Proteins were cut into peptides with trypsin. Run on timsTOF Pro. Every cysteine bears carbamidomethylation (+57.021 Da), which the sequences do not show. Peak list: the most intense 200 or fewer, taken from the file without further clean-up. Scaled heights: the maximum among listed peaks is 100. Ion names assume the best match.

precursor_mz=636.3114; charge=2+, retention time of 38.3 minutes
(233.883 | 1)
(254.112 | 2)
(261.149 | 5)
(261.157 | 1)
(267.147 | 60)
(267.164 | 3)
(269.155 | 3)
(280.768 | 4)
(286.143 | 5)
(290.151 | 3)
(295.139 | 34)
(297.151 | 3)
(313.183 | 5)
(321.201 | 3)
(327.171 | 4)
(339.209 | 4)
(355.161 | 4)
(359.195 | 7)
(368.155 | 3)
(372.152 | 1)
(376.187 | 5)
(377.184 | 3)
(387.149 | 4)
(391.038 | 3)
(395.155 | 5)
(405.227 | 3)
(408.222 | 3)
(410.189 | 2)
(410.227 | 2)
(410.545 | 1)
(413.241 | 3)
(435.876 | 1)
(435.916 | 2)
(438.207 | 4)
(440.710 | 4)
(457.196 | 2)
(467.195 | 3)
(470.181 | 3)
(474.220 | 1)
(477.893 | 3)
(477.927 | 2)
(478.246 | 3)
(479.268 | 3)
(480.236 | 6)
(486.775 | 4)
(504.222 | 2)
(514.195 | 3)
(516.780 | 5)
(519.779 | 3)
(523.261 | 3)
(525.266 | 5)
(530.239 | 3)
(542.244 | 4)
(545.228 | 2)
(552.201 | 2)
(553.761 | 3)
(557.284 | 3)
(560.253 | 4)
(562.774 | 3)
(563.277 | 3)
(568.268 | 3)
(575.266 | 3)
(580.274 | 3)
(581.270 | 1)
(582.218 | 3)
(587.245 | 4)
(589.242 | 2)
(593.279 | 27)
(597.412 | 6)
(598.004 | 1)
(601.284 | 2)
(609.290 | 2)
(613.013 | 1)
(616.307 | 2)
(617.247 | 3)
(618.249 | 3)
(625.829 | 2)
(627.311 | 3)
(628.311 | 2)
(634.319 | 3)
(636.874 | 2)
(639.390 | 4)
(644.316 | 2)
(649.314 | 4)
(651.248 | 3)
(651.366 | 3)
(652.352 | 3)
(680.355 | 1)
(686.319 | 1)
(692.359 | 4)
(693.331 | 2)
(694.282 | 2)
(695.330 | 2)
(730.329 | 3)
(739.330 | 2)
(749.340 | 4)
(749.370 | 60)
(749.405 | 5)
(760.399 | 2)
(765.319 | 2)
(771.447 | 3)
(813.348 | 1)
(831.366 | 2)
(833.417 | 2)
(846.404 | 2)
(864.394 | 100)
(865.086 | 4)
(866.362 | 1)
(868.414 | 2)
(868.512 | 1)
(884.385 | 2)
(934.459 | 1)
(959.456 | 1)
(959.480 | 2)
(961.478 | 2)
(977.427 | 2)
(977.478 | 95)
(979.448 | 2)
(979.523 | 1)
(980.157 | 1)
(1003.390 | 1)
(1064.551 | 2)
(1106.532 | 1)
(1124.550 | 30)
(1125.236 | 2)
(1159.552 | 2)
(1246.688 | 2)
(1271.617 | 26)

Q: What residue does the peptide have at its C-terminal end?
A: Residue: lysine (K).

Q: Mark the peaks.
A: 478.246 y4, 593.279 y5 +D, 692.359 y6 +V, 749.370 y7 +G, 864.394 y8 +N(+0.98), 977.478 y9 +L, 1124.550 y10 +F, 562.774 y10^2, 295.139 b2 +FF, 408.222 b3 +L, 523.261 b4 +N(+0.98), 580.274 b5 +G, 359.195 y3-H2O, 575.266 y5-H2O, 959.480 y9-H2O, 480.236 y9-H2O^2, 1106.532 y10-H2O, 553.761 y10-H2O^2, 267.147 a2, 627.311 p-H2O^2, 1271.617 p, 261.157 internal FL, 376.187 internal FLN(+0.98), 387.149 internal N(+0.98)GVD, 563.277 y10^2 13C

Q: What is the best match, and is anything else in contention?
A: FFLN(+0.98)GVDTETK
Confidence in the match: 99%

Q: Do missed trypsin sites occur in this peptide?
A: Zero missed sites.

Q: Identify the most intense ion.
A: The ion at m/z 864.394 is y8, corresponding to the last 8 residues (NGVDTETK), charge 1+.